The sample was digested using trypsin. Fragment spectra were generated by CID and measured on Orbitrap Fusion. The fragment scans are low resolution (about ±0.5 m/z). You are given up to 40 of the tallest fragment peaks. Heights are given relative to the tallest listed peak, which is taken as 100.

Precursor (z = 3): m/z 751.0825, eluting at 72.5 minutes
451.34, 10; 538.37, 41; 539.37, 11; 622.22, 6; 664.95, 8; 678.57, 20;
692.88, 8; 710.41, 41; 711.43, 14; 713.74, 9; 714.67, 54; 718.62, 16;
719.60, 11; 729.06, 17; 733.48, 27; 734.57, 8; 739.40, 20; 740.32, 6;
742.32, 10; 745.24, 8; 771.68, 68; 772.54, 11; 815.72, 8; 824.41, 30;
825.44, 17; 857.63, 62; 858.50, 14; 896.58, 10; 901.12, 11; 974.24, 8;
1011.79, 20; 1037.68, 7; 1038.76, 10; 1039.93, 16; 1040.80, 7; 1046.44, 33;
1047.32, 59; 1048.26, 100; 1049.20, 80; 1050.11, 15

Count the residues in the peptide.
13 residues long.

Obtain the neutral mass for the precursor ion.
The neutral mass is 2250.226 Da, from (m/z − 1.00728) × 3.

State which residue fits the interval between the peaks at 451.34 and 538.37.
A gap of 87.03 fits serine (S), residue mass 87.03.

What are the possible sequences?
1) [TMTpro]-STESDVK[TMTpro]ADGDSK[TMTpro] (prob. 0.99)

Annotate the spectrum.
451.34 is y1 | 538.37 is y2 | 539.37 is y2 iso1 | 622.22 is b3 | 664.95 is y7 2+ | 678.57 is b7 2+ | 710.41 is y4 | 711.43 is y4 iso1 | 714.67 is y8 2+ | 745.24 is precursor-H2O 3+ | 771.68 is b9 2+ | 815.72 is y10 2+ | 824.41 is b5 | 857.63 is b11 2+ | 896.58 is y6 | 901.12 is b12 2+

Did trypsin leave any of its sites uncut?
Yes; the enzyme missed 1, after K7.